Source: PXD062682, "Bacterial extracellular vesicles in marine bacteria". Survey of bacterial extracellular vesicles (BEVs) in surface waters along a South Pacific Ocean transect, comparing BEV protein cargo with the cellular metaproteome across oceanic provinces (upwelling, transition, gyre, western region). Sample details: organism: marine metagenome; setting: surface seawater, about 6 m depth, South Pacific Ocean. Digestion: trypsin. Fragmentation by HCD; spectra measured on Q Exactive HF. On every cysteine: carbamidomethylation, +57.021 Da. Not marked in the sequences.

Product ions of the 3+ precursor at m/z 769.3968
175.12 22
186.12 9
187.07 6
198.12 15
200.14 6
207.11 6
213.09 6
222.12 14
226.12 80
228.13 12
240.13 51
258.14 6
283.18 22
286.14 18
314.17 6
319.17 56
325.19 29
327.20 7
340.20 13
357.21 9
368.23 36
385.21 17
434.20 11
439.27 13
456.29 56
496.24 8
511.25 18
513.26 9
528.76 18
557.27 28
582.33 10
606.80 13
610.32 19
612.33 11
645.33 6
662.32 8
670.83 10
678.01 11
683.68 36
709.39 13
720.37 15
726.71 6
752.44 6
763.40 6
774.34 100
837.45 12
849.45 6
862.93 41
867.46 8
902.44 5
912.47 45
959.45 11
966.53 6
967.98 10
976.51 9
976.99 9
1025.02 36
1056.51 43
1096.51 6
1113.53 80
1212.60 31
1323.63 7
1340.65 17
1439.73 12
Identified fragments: 175.12 is y1+ | 319.17 is y3+ | 434.20 is y4+ | 774.34 is y7+ | 902.44 is y8+ | 959.45 is y9+ | 1056.51 is y10+ | 528.76 is y10++ | 1113.53 is y11+ | 557.27 is y11++ | 1212.60 is y12+ | 606.80 is y12++ | 1340.65 is y13+ | 670.83 is y13++ | 1439.73 is y14+ | 720.37 is y14++ | 862.93 is y17++ | 912.47 is y18++ | 1025.02 is y20++ | 683.68 is y20+++ | 258.14 is b2+ | 582.33 is b5+ | 867.46 is b8+ | 966.53 is b9+ | 1096.51 is y11-NH3+ | 1323.63 is y13-NH3+ | 662.32 is y13-NH3++ | 967.98 is y19-NH3++ | 240.13 is b2-H2O+ | 849.45 is b8-H2O+ | 327.20 is a3+ | 763.40 is precursor-H2O+++ | 186.12 is GK internal | 187.07 is GE internal | 198.12 is PQ-CO internal | 200.14 is QV-CO internal | 226.12 is PQ internal | 228.13 is QV internal | 283.18 is PGK internal | 286.14 is VGE internal | 325.19 is PQV internal | 340.20 is KPN internal | 385.21 is VGEV internal | 511.25 is PQVGE internal | 610.32 is PQVGEV internal
Likeliest peptide: EKPQVGEVVQVGPGKPNEDGSR, very high, 99%
Elemental formula: C97H160N30O35; Theoretical neutral mass: 2305.1662 Da; Precursor error: +1.0 ppm; Stretches of unproven order: E1-K2, P3-Q4, G6-V8, P16-E18, G20-S21